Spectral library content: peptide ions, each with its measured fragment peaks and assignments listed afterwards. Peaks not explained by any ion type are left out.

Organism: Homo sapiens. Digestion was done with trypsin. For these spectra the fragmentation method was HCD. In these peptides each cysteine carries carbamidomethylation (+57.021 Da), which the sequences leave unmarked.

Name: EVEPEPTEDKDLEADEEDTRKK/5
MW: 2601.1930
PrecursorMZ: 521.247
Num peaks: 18
201.1236 100 a2
211.1082 82 b2-H2O
229.1190 46 b2
266.6819 51 y4 2+
444.2352 31 y7-H2O 2+
453.2385 43 y7 2+
510.7522 47 y8 2+
532.3573 56 y4
546.2726 77 y9 2+
610.7905 45 y10 2+
641.3033 34 y16 3+
647.3864 43 y5
667.3338 39 y11 2+
673.6563 51 y17 3+
724.8433 39 y12 2+
776.4217 34 y6
1020.5013 29 y8
1091.5197 28 y9
Certainty: secure